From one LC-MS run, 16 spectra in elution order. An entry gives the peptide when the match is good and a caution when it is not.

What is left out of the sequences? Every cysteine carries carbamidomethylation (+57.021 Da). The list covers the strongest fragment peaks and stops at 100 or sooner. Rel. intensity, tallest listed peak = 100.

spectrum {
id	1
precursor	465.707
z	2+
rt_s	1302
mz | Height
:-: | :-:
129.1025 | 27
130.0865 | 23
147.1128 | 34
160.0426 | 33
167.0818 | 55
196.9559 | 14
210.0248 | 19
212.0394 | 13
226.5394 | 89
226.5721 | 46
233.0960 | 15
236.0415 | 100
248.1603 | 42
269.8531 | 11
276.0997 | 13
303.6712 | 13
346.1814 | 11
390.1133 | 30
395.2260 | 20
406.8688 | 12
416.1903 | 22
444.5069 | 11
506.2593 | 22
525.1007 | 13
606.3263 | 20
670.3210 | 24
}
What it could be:
  EMM[Oxidation]QFTK - 99%
PTMs: oxidation on M3
Elemental formula: C39H63N9O13S2
Theoretical neutral mass: 929.3987 Da
Peak assignments: y1-18 (129.1025); y1-17 (130.0865); y1 (147.1128); a2 (233.0960); y2 (248.1603); b3-18 (390.1133); y3 (395.2260); y4-17 (506.2593); y5-64 (606.3263); y5 (670.3210)

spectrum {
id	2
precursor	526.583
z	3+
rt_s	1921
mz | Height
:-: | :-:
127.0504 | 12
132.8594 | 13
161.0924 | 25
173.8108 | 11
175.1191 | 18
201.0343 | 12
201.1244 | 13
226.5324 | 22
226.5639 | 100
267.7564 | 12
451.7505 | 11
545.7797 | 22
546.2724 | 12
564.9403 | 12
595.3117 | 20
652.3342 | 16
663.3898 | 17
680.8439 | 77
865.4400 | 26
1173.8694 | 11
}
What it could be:
  GCGNVIASERPMMR - 90%
PTMs: only the fixed ones
Elemental formula: C62H108N22O20S3
Theoretical neutral mass: 1576.7272 Da
Source protein: pullulanase (pulA, Q9XDB5)
Peak assignments: y1 (175.1191); y9(2+) (545.7797); y10(2+) (595.3117); y11(2+) (652.3342); y12(2+) (680.8439)

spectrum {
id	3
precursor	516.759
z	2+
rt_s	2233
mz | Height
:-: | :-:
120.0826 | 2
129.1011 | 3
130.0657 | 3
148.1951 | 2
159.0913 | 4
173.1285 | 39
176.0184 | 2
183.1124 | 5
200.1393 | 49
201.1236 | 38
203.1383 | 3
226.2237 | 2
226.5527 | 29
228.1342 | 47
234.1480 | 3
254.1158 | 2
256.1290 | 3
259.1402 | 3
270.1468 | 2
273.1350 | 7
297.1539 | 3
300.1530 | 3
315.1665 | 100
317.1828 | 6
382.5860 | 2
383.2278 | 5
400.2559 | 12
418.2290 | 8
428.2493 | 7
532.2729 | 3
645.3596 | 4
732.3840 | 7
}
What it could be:
  NWSINPSSK - 85%
PTMs: none
Elemental formula: C45H69N13O15
Theoretical neutral mass: 1031.5036 Da
Peak assignments: y1-18 (129.1011); immonium W (159.0913); y2 (234.1480); a2 (273.1350); y4 (418.2290); y5 (532.2729); y6 (645.3596); y7 (732.3840)

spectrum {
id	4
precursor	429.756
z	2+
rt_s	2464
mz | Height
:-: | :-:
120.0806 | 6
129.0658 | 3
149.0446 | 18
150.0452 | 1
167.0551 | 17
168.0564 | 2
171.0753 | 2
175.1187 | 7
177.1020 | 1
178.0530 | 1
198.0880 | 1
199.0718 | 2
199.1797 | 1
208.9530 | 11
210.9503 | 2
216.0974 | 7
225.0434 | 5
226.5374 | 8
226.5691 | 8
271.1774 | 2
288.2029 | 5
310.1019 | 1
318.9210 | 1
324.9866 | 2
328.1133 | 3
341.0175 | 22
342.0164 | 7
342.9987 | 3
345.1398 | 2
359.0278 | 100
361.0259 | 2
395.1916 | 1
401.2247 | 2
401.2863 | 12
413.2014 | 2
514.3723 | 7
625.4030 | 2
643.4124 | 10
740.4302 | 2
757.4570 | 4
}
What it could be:
  TNELLLR - 98%
PTMs: none
Elemental formula: C37H67N11O12
Theoretical neutral mass: 857.4971 Da
Peak assignments: y1 (175.1187); b2-18 (198.0880); b2-17 (199.0718); b2 (216.0974); y2-17 (271.1774); y2 (288.2029); b3-17 (328.1133); b3 (345.1398); y3 (401.2863); y4 (514.3723); y5-18 (625.4030); y5 (643.4124); y6-17 (740.4302); y6 (757.4570)

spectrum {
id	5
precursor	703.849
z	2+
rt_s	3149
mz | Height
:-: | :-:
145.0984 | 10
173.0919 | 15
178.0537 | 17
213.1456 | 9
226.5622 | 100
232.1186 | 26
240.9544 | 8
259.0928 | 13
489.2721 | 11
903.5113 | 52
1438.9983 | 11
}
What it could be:
  TASDEPGFIGSVAR - 60%
Peak assignments: a2 (145.0984); b2 (173.0919); y5 (489.2721); y9 (903.5113)

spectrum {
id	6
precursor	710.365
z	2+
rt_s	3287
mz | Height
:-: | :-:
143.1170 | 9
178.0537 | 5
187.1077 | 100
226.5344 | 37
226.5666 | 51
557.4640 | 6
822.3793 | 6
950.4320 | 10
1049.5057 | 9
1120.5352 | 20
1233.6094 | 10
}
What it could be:
  GLQVNDEHGVALPA - 90%
PTMs: none
Elemental formula: C61H98N18O21
Theoretical neutral mass: 1418.7154 Da
Peak assignments: a2 (143.1170); y2 (187.1077); b9 (950.4320); b10 (1049.5057); b11 (1120.5352); b12 (1233.6094)

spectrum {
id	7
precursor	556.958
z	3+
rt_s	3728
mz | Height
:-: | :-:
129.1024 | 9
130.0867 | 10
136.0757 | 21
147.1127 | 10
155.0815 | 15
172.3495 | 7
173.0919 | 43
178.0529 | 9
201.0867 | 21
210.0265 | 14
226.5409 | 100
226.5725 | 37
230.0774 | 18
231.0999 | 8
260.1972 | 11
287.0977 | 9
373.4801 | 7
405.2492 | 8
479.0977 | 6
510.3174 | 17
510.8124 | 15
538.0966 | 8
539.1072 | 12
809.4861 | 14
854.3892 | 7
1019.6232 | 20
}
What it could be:
  AENDGYPLHVAEIIK - 90%
PTMs: none
Elemental formula: C75H117N19O24
Theoretical neutral mass: 1667.8519 Da
Peak assignments: y1-18 (129.1024); y1-17 (130.0867); immonium Y (136.0757); y1 (147.1127); a2 (173.0919); b2 (201.0867); y2 (260.1972); internal NDG (287.0977); y7(2+) (405.2492); y9(2+) (510.3174); y7 (809.4861); y9 (1019.6232)

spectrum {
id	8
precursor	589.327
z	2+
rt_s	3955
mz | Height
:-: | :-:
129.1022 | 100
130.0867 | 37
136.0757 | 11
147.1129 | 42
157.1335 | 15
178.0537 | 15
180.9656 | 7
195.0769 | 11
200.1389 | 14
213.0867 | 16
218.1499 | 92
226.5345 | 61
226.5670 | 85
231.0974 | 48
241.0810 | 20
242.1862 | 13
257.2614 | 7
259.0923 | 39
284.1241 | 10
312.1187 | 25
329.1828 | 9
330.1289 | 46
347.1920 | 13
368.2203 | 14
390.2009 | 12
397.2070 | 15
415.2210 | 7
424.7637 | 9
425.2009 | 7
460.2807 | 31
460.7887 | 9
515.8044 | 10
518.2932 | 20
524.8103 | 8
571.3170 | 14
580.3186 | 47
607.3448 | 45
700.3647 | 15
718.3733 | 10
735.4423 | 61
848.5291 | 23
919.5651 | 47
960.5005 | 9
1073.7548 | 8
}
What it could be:
  EEAIKFIEAK - 99%
PTMs: none
Elemental formula: C54H88N12O17
Theoretical neutral mass: 1176.6390 Da
Peak assignments: y1-18 (129.1022); y1-17 (130.0867); y1 (147.1129); y2-18 (200.1389); y2 (218.1499); a2 (231.0974); b2-18 (241.0810); internal IK (242.1862); b2 (259.0923); b3-18 (312.1187); y3-18 (329.1828); b3 (330.1289); y3 (347.1920); y6(2+) (368.2203); internal FIE (390.2009); y7(2+) (424.7637); b4-18 (425.2009); y4 (460.2807); y9-18(2+) (515.8044); y9(2+) (524.8103); b5 (571.3170); precursor-18(2+) (580.3186); y5 (607.3448); b6-18 (700.3647); b6 (718.3733); y6 (735.4423); y7 (848.5291); y8 (919.5651); b8 (960.5005)

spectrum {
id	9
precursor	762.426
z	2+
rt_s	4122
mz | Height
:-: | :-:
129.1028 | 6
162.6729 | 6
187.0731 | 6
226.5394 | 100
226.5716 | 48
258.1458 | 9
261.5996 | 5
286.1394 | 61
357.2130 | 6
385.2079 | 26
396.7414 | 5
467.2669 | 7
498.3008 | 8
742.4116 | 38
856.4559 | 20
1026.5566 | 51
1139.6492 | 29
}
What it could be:
  ADVVIGLNPQQLQ[Deamidated]K - 35%
  ADVVIGLNPQ[Deamidated]QLQK - 25%
  ADVVIGLNPQQ[Deamidated]LQK - 25%
The peaks do not settle the modification site.
Peak assignments (first sequence): y1-18 (129.1028); b2 (187.0731); a3 (258.1458); b3 (286.1394); a4 (357.2130); b4 (385.2079); b5 (498.3008); y6 (742.4116); y7 (856.4559); y9 (1026.5566); y10 (1139.6492)

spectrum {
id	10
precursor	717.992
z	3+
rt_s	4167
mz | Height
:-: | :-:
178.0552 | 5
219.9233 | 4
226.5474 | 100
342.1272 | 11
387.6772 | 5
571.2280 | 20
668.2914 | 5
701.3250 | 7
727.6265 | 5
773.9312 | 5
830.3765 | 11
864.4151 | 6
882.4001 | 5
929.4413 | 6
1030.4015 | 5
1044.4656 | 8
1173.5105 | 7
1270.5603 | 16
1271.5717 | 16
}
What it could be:
  FHN[Deamidated]GNPLTPEDVEYSFER - 70%
  FHNGN[Deamidated]PLTPEDVEYSFER - 15%
The peaks do not settle the modification site.
Peak assignments (first sequence): b5 (571.2280); b6 (668.2914); y5 (701.3250); y6 (830.3765); b8-18 (864.4151); y7 (929.4413); y8 (1044.4656); y9 (1173.5105); y10 (1270.5603); y10 isotope (1271.5717)

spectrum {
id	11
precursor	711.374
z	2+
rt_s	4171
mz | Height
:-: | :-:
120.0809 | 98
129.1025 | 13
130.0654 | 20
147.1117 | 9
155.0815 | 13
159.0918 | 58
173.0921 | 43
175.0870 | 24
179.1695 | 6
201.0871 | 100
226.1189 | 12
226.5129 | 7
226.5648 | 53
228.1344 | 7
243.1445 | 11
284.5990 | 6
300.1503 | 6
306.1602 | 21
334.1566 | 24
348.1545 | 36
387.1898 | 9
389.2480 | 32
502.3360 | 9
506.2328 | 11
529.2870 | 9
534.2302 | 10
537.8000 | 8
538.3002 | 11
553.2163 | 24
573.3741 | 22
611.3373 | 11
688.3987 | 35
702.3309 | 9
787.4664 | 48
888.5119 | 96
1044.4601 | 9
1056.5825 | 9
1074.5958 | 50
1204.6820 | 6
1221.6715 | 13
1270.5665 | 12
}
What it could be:
  AEFWTVDAINKK - 99%
PTMs: none
Elemental formula: C66H100N16O19
Theoretical neutral mass: 1420.7351 Da
Peak assignments: immonium F (120.0809); y1-18 (129.1025); y1 (147.1117); immonium W (159.0918); a2 (173.0921); b2 (201.0871); internal IN (228.1344); internal NK (243.1445); internal FW-28 (306.1602); internal FW (334.1566); b3 (348.1545); internal TVDA (387.1898); y3 (389.2480); y4 (502.3360); y9-17(2+) (529.2870); b4 (534.2302); y9(2+) (537.8000); y5 (573.3741); y10(2+) (611.3373); y6 (688.3987); y7 (787.4664); y8 (888.5119); y9-18 (1056.5825); y9 (1074.5958); y10 (1221.6715)

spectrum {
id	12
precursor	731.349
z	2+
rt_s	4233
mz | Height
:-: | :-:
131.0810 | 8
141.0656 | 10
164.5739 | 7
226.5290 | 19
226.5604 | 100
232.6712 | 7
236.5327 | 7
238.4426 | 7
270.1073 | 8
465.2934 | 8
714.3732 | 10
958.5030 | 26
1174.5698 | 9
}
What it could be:
  ASETDPFVGYTFK - 90%
PTMs: none
Elemental formula: C68H96N14O22
Theoretical neutral mass: 1460.6824 Da
Source protein: Elongation factor G (JM64_07730, A0A172T4E6)
Peak assignments: a2 (131.0810); b2-18 (141.0656); b3-18 (270.1073); y6 (714.3732); y8 (958.5030); y10 (1174.5698)

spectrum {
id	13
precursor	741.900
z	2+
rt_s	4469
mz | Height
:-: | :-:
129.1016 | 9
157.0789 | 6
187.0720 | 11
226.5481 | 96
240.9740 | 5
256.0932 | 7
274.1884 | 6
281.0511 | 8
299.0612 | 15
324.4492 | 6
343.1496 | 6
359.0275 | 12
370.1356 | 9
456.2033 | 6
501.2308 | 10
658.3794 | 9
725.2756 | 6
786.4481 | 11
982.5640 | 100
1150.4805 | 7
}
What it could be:
  DASNLPVQIAAEVR - 90%
PTMs: none
Elemental formula: C63H107N19O22
Theoretical neutral mass: 1481.7838 Da
Source protein: 3-oxoacyl-[acyl-carrier-protein] synthase 2 (fabF, A0A7C4RXG9)
Peak assignments: b2 (187.0720); b3-18 (256.0932); y2 (274.1884); b4-18 (370.1356); b5 (501.2308); y6 (658.3794); y7 (786.4481); y9 (982.5640)

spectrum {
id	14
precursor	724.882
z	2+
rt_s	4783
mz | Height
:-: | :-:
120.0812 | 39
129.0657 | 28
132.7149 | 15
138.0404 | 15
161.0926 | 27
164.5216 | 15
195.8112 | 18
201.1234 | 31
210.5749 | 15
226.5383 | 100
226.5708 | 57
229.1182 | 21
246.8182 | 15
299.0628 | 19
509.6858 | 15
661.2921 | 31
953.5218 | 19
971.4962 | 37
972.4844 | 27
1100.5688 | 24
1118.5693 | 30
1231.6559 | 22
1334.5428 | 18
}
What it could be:
  EVVMNRLEFLGAA - 90%
PTMs: none
Elemental formula: C64H105N17O19S
Theoretical neutral mass: 1447.7493 Da
Peak assignments: immonium F (120.0812); y2 (161.0926); a2 (201.1234); b2 (229.1182); b8 (971.4962); b9-18 (1100.5688); b9 (1118.5693); b10 (1231.6559)

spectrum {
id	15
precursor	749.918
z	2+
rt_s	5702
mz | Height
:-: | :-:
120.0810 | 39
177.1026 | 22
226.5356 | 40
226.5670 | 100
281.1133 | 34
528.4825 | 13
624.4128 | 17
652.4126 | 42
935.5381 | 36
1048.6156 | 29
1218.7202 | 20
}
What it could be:
  RIPTALPEGLLGFD - 90%
PTMs: none
Elemental formula: C69H111N17O20
Theoretical neutral mass: 1497.8191 Da
Peak assignments: immonium F (120.0810); y2 (281.1133); b6 (652.4126); b9 (935.5381); b10 (1048.6156); b12 (1218.7202)

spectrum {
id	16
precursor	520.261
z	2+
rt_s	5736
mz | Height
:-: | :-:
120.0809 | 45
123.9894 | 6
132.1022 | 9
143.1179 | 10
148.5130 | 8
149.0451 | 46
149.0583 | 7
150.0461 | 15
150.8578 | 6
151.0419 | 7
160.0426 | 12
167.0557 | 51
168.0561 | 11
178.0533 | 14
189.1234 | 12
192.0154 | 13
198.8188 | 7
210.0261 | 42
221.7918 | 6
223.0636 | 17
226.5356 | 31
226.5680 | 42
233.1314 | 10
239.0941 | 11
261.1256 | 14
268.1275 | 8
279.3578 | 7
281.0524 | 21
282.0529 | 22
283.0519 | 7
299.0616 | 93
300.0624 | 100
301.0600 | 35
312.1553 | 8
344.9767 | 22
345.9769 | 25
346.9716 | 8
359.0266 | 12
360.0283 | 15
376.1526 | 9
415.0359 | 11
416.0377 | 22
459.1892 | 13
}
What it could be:
  M[Oxidation]IDTLFNGL - 50%
Peak assignments: immonium F (120.0809); y1 (132.1022); y2 (189.1234); a2 (233.1314); b2 (261.1256); b3-64 (312.1553); b3 (376.1526); b4-18 (459.1892)

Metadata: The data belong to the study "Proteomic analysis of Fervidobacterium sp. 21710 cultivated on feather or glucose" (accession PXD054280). Sample details: organism: Fervidobacterium sp; strain: DSM 21710; genome: CP126500. Protein digestion was performed with trypsin. The experiment used Orbitrap Exploris 480 as its mass spectrometer.